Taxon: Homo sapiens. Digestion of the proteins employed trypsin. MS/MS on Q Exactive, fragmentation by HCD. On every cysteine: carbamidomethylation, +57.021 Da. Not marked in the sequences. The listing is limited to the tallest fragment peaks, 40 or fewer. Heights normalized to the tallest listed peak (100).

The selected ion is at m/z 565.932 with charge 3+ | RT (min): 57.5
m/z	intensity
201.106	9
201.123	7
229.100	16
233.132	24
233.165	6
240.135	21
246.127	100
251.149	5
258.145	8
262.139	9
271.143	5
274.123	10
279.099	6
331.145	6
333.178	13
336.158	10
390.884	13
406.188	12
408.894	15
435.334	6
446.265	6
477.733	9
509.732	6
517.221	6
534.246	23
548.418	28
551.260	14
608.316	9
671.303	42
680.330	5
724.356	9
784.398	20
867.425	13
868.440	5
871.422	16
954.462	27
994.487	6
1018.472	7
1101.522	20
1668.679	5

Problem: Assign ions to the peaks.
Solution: 406.188 [y3], 534.246 [y4], 671.303 [y5], 336.158 [y5++], 784.398 [y6], 1018.472 [y8], 509.732 [y8++], 274.123 [b2], 331.145 [b3], 517.221 [y4-NH3], 867.425 [y7-CH4SO], 954.462 [y8-CH4SO], 477.733 [y8-CH4SO++], 246.127 [a2], 201.123 [int SL], 240.135 [int LGS-H2O], 251.149 [int LH], 258.145 [int LGS]

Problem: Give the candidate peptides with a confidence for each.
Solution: CLGSLFSM[Oxidation]LHQACR - 98%

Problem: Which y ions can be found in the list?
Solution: y3, y4, y5, y6 and y8.